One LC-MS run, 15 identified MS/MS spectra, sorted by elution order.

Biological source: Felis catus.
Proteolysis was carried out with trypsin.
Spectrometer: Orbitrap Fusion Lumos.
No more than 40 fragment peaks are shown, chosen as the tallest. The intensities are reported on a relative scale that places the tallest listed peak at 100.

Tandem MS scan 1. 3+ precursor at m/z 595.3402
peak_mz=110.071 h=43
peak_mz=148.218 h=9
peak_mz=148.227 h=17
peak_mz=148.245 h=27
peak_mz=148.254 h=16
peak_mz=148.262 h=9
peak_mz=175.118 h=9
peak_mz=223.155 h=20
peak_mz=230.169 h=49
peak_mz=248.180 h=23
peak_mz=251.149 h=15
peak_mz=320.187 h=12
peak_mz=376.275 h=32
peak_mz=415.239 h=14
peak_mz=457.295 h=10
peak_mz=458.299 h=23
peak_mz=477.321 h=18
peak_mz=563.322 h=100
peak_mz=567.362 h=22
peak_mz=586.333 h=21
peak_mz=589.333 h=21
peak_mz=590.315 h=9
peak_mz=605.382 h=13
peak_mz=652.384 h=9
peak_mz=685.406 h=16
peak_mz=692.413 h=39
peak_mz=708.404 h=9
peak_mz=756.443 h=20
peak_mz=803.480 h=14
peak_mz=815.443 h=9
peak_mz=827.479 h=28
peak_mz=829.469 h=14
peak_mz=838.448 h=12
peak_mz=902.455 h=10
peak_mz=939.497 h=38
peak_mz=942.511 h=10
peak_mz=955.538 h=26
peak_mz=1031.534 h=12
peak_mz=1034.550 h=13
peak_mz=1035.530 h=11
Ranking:
1) (+229.16)-DQLVAAQHSQTK(+229.16) - near certain, 99%
Ions assigned: imm(H) (110.07), whole tag (230.17), y1 (376.28), y5++ (415.24), y2 (477.32), b3 (586.33), p-H2O+++ (589.33), b9++ (590.32), y3 (605.38), b4 (685.41), y4 (692.41), b5 (756.44), b6 (827.48), y5 (829.47), b7 (955.54)

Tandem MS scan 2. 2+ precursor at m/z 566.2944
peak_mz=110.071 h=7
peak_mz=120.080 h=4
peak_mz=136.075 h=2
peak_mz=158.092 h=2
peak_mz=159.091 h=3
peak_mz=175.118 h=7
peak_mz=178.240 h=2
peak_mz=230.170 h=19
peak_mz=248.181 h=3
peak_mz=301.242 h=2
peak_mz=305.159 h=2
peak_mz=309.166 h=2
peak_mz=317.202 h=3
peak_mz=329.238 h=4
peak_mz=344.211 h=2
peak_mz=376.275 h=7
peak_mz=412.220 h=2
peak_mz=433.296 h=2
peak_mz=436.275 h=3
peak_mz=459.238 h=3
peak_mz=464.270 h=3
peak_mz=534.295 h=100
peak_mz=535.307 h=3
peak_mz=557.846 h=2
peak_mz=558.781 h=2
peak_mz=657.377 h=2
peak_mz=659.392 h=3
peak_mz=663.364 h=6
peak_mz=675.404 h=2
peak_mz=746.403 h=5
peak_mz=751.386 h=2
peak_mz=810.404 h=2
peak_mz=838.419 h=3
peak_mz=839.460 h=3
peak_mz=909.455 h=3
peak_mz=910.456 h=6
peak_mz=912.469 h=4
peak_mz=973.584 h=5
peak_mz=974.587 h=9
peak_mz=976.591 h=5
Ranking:
1) (+229.16)-SFAAGM(+15.99)FR - very likely, 90%
Ions assigned: imm(F) (120.08), y1-NH3 (158.09), y1 (175.12), whole tag (230.17), y2-NH3 (305.16), b1 (317.20), a2 (436.28), b2 (464.27), p-CH4SO++ (534.30), b3 (535.31), b5 (663.36), b6-CH4SO (746.40), y7-CH4SO (751.39), b6 (810.40)

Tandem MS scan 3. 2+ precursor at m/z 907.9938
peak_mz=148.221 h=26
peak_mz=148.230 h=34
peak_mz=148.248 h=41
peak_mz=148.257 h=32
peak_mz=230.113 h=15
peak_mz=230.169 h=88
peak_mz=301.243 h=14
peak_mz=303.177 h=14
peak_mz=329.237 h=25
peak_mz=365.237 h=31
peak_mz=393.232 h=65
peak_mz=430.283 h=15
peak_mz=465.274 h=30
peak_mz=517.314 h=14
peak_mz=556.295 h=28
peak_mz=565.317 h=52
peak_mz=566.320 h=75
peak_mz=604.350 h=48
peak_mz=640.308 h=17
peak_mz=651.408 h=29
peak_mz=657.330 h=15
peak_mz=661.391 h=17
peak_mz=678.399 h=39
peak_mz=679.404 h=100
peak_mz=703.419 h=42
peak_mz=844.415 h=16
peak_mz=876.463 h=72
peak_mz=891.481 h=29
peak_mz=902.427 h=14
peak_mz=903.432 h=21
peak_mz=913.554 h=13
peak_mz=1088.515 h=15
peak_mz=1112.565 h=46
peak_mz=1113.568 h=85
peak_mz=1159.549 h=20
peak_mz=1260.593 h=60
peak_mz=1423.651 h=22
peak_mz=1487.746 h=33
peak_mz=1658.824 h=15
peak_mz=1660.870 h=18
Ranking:
1) (+229.16)-VTSSVPLPSGGTSSPGR - very likely, 90%
Ions assigned: whole tag (230.17), a1 (301.24), b1 (329.24), b2 (430.28), b3 (517.31), b4 (604.35), b5 (703.42), y10 (902.43), b7 (913.55), y12 (1112.57)

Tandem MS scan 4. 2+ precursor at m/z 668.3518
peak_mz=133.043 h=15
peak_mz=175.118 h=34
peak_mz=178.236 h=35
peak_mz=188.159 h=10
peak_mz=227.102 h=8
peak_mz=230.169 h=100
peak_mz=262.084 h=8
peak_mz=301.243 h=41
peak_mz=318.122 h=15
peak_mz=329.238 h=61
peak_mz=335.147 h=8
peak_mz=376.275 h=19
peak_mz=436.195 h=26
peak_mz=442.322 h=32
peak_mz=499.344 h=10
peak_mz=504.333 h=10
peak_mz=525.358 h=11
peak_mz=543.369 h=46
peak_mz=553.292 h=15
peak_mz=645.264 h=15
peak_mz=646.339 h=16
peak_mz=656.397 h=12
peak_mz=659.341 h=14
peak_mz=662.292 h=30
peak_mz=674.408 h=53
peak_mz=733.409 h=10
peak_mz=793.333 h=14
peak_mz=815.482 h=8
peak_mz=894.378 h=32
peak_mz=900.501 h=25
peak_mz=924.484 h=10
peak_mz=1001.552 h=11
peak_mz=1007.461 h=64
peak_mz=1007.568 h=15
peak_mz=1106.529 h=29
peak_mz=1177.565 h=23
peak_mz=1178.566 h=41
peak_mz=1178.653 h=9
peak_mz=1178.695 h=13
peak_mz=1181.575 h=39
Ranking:
1) (+229.16)-VLTMPETC(+57.02)R - near certain, 99%
Ions assigned: imm(C(cam)) (133.04), y1 (175.12), PE internal (227.10), whole tag (230.17), TC(+57.02) internal (262.08), a1 (301.24), y2-NH3 (318.12), b1 (329.24), y2 (335.15), y3 (436.20), b2 (442.32), b3-H2O (525.36), b3 (543.37), y5-NH3 (645.26), b4-H2O (656.40), p-H2O++ (659.34), y5 (662.29), b4 (674.41), y6 (793.33), y7 (894.38), b6 (900.50), b7 (1001.55), y8 (1007.46)

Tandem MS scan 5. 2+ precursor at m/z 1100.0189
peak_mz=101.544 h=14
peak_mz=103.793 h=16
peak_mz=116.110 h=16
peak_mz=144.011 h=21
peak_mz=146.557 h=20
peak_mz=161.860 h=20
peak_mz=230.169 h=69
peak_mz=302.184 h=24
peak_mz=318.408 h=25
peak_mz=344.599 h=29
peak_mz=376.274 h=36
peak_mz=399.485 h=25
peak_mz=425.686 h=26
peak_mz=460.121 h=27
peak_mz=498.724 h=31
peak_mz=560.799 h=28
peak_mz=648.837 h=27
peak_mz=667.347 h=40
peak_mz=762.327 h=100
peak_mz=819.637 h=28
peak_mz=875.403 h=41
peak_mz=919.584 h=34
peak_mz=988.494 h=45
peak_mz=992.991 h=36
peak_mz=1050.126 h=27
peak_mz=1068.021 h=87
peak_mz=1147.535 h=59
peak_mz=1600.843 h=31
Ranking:
1) (+229.16)-EQC(+57.02)DLLGPGM(+15.99)ADMC(+57.02)K(+229.16) - very likely, 90%
Ions assigned: whole tag (230.17), y1 (376.27), y3 (667.35), b4 (762.33), b5 (875.40), b6 (988.49), p-CH4SO++ (1068.02), y9-CH4SO (1147.54)

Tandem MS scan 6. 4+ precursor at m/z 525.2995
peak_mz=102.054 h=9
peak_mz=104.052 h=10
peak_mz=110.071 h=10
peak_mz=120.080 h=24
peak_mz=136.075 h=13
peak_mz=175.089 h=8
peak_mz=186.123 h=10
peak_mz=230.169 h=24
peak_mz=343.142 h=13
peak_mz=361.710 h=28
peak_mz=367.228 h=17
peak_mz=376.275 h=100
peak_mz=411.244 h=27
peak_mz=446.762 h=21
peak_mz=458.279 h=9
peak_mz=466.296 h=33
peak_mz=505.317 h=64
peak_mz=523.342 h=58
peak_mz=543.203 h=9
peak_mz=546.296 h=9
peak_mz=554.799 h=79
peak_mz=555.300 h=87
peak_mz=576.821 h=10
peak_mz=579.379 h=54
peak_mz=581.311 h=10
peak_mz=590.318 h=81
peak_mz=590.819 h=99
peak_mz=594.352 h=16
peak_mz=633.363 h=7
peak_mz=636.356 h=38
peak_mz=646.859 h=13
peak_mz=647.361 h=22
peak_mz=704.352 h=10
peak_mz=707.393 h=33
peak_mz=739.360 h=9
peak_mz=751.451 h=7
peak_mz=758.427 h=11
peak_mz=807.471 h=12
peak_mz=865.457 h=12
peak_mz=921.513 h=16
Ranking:
1) (+229.16)-GLGHQVATDALVAMEK(+229.16) - near certain, 99%
Ions assigned: imm(E) (102.05), imm(M) (104.05), imm(H) (110.07), whole tag (230.17), b5++ (361.71), y1 (376.28), b6++ (411.24), b7++ (446.76), y2 (505.32), b9++ (554.80), b9++ 13C (555.30), b10-H2O++ (581.31), b10++ (590.32), b10++ 13C (590.82), b4 (594.35), y3 (636.36), b11++ (646.86), y4 (707.39)

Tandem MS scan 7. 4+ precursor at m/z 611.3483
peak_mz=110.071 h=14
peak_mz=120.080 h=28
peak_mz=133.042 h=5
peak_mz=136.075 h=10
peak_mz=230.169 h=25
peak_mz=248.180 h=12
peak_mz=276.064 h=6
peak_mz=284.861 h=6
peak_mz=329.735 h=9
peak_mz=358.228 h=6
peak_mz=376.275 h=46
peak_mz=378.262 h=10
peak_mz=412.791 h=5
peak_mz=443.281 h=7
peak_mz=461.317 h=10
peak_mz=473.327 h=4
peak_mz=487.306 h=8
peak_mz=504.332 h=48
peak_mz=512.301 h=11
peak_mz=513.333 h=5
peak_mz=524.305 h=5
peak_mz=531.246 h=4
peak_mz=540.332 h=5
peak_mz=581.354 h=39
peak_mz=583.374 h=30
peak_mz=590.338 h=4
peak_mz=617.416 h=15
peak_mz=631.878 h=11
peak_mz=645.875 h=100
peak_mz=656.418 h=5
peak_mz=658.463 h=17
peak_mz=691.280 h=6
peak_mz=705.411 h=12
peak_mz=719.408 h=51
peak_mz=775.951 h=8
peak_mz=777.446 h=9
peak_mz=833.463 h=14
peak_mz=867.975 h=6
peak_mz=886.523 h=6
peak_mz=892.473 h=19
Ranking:
1) (+229.16)-AK(+229.16)PPPPDEFIDC(+57.02)LQK(+229.16) - near certain, 99%
Ions assigned: imm(F) (120.08), imm(C(cam)) (133.04), whole tag (230.17), DC(+57.02) internal (276.06), b2++ (329.74), y1 (376.28), b3++ (378.26), y2-NH3 (487.31), y2 (504.33), b7++ (581.35), y3 (617.42), b8++ (645.88), b2 (658.46), b9++ (719.41), b10++ (775.95), y4 (777.45), b11++ (833.46), y5 (892.47)

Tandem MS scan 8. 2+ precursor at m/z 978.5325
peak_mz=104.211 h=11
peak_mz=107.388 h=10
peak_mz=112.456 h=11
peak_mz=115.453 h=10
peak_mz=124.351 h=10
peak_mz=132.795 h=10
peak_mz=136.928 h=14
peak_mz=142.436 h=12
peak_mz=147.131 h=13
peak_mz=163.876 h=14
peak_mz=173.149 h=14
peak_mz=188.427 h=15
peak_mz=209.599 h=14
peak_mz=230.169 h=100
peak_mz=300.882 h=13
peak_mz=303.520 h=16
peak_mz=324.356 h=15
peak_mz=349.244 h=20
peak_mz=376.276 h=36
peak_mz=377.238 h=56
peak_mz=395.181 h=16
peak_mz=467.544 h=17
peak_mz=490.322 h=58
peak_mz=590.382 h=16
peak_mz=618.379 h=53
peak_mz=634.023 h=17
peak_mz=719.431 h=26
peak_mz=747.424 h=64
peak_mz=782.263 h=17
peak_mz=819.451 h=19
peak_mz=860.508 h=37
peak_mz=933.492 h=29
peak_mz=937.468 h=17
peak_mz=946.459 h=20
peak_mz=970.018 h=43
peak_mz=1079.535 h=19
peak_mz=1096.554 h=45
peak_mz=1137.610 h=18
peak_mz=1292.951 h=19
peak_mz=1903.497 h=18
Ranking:
1) (+229.16)-FLQEIYNSNNQK(+229.16) - near certain, 99%
Ions assigned: whole tag (230.17), a1 (349.24), y1 (376.28), b1 (377.24), b2 (490.32), a3 (590.38), b3 (618.38), a4 (719.43), b4 (747.42), y5 (819.45), b5 (860.51), y6 (933.49), p-NH3++ (970.02), y7-NH3 (1079.54), y7 (1096.55), b7 (1137.61)

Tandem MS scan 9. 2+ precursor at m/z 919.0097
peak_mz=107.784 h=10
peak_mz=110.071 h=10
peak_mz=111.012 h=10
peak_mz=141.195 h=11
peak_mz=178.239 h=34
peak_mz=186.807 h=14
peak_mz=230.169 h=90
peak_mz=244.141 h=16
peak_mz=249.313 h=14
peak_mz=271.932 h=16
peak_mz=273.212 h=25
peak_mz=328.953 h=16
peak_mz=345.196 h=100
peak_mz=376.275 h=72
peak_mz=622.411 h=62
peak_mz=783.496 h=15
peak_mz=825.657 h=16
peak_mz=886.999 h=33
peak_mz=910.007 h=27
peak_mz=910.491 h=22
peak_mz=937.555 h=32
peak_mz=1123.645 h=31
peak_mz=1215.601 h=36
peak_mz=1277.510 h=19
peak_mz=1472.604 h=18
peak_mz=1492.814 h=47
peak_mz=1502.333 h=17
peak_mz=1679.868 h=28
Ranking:
1) (+229.16)-DPSGQSVSLDFVK(+229.16) - very likely, 90%
Ions assigned: whole tag (230.17), b1 (345.20), y1 (376.28), y3 (622.41), p-H2O++ (910.01), p-NH3++ (910.49), y6 (937.56), y8 (1123.65), b10 (1215.60), y12 (1492.81)

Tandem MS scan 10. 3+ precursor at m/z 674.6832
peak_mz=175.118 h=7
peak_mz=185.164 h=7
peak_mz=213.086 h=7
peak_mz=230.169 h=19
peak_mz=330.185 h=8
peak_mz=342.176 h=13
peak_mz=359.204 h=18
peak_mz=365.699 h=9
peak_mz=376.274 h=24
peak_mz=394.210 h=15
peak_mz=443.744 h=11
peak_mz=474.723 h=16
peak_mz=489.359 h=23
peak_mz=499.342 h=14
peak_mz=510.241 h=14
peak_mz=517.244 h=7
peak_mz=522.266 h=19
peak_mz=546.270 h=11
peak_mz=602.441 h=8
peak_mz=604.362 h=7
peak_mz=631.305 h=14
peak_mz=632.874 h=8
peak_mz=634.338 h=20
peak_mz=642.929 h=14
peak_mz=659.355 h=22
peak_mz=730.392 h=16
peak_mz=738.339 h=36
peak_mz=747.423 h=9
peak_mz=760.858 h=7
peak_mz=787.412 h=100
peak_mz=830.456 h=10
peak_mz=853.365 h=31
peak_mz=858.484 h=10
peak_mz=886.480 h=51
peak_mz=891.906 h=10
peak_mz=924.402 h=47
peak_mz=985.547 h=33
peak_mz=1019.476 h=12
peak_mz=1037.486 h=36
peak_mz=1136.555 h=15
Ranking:
1) (+229.16)-NDSLAGVVIADSEYPSR - near certain, 99%
Ions assigned: y1 (175.12), whole tag (230.17), y3-NH3 (342.18), y3 (359.20), y9-H2O++ (510.24), y4 (522.27), b3 (546.27), b4 (659.36), b5 (730.39), y6 (738.34), b6 (787.41), y7 (853.37), a7 (858.48), b7 (886.48), y8 (924.40), b8 (985.55), y9-H2O (1019.48), y9 (1037.49), y10 (1136.56)

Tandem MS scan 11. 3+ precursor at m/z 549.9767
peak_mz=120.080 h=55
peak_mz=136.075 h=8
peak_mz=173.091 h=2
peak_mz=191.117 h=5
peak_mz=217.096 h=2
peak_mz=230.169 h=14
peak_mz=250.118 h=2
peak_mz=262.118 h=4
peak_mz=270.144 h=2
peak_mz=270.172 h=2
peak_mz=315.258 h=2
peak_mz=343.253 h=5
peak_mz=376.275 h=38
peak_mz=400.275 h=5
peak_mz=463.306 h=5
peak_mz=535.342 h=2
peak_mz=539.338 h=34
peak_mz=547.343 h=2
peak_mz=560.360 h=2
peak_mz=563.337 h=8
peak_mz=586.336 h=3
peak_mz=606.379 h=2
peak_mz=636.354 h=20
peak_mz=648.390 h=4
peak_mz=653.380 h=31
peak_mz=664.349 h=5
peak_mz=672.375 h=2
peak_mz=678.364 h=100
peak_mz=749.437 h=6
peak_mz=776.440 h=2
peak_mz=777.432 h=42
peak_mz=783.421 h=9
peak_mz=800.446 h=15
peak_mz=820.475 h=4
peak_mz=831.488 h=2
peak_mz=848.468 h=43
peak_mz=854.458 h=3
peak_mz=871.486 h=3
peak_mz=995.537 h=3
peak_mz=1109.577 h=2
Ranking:
1) (+229.16)-LGYDVAFNYK(+229.16) - near certain, 99%
Ions assigned: imm(F) (120.08), imm(Y) (136.08), whole tag (230.17), FN internal (262.12), y2++ (270.17), a1 (315.26), b1 (343.25), y1 (376.28), b2 (400.28), a3 (535.34), y2 (539.34), b3 (563.34), y3-NH3 (636.35), y3 (653.38), b4 (678.36), a5 (749.44), b5 (777.43), y4-NH3 (783.42), y4 (800.45), a6 (820.48), b6 (848.47), y5-NH3 (854.46), y5 (871.49), b7 (995.54), b8 (1109.58)

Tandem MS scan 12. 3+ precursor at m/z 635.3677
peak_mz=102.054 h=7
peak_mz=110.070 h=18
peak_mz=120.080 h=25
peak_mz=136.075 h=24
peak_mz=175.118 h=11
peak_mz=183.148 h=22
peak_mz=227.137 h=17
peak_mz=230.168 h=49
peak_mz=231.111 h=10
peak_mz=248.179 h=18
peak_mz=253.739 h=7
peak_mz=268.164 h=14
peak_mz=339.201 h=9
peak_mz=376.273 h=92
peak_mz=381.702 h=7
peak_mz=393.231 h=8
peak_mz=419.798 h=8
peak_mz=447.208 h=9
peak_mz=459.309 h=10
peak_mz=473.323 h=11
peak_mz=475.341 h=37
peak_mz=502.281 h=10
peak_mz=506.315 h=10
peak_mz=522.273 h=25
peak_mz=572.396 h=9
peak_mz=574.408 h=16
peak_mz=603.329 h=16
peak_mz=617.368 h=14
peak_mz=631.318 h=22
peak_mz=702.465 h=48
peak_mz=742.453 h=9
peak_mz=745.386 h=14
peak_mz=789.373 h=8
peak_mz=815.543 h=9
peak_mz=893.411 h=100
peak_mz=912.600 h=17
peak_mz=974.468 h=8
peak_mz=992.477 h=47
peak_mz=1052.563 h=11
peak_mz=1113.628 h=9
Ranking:
1) (+229.16)-SGQEFDVPIGAVVK(+229.16) - near certain, 99%
Ions assigned: imm(E) (102.05), imm(F) (120.08), whole tag (230.17), PIG internal (268.16), PIGA internal (339.20), y1 (376.27), y2 (475.34), b3 (502.28), y3 (574.41), b4 (631.32), y5 (702.47), y6 (815.54), b6 (893.41), y7 (912.60), b7-H2O (974.47), b7 (992.48)

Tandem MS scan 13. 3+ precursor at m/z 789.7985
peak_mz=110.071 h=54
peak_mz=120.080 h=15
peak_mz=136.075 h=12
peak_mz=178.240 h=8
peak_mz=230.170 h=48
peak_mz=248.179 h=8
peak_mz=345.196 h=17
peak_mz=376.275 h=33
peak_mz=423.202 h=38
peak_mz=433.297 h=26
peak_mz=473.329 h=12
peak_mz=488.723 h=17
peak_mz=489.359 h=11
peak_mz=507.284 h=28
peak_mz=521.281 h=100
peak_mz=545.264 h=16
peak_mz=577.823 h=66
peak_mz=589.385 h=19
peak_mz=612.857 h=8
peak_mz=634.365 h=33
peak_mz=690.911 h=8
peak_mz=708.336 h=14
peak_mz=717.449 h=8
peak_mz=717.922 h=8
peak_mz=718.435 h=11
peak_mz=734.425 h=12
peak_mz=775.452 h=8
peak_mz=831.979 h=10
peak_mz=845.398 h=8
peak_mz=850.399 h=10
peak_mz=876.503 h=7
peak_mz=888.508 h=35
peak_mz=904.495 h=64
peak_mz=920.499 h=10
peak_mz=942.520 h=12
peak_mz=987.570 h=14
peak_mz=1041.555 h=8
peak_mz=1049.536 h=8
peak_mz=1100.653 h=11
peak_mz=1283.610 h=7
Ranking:
1) (+229.16)-DFLLGEHLLLVGNQGVGK(+229.16) - near certain, 99%
Ions assigned: imm(H) (110.07), imm(F) (120.08), whole tag (230.17), b1 (345.20), y1 (376.28), y2 (433.30), b7++ (521.28), b8++ (577.82), y4 (589.39), b9++ (634.37), b10++ (690.91), y5 (717.45), b4 (718.44), b5 (775.45), a6 (876.50), y7 (888.51), b6 (904.50), y8 (987.57), b7 (1041.56), y9 (1100.65)

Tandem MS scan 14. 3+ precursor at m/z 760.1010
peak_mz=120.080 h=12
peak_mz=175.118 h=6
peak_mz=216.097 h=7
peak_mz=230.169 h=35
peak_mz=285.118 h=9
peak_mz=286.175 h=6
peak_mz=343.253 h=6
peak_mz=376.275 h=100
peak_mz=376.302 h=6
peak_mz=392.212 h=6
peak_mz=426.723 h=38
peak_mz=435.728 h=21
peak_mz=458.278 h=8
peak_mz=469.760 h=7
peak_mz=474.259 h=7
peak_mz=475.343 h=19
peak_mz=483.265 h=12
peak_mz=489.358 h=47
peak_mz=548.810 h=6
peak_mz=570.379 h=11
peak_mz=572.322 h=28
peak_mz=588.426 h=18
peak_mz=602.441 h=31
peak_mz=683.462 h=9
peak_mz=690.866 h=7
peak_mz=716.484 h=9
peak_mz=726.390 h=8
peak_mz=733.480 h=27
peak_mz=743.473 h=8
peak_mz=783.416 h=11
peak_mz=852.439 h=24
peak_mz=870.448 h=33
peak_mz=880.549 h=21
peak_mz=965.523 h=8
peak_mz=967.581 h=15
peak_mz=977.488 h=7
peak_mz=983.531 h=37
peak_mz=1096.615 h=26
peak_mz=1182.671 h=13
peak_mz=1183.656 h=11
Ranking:
1) (+229.16)-VENPNSLISQSFMLLK(+229.16) - near certain, 99%
Ions assigned: imm(F) (120.08), SQ internal (216.10), whole tag (230.17), y1 (376.28), b2 (458.28), y2 (489.36), b3 (572.32), y3 (602.44), y4 (733.48), b5 (783.42), b6-H2O (852.44), b6 (870.45), y5 (880.55), b7-H2O (965.52), y6 (967.58), b7 (983.53), b8 (1096.62), y8 (1182.67), b9 (1183.66)

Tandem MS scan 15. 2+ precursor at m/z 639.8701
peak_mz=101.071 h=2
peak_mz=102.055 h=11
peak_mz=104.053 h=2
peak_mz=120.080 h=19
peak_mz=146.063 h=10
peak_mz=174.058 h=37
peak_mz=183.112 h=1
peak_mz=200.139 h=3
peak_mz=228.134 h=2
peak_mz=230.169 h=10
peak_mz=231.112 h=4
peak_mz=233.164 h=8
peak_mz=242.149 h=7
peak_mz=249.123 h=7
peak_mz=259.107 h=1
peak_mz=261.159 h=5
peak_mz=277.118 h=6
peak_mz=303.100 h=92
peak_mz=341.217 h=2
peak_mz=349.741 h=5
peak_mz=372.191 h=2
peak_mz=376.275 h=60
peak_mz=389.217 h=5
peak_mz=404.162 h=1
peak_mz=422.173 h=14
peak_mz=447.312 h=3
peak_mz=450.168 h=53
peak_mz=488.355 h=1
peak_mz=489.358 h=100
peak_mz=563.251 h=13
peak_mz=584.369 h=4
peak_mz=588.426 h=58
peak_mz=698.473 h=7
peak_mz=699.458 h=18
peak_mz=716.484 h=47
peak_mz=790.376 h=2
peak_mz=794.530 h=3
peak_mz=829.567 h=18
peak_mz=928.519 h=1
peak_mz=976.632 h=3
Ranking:
1) (+42.01)-MEFLQVLK(+229.16) - near certain, 99%
Ions assigned: imm(Q) (101.07), imm(E) (102.06), imm(M) (104.05), imm(F) (120.08), a1 (146.06), b1 (174.06), QV-CO internal (200.14), QV internal (228.13), whole tag (230.17), FL-CO internal (233.16), LQ internal (242.15), EF-CO internal (249.12), EF-H2O internal (259.11), FL internal (261.16), EF internal (277.12), b2 (303.10), LQV internal (341.22), y1 (376.28), FLQ internal (389.22), a3 (422.17), b3 (450.17), y2 (489.36), b4 (563.25), y3 (588.43), y4-H2O (698.47), y4-NH3 (699.46), y4 (716.48), b6 (790.38), y5 (829.57), y6 (976.63)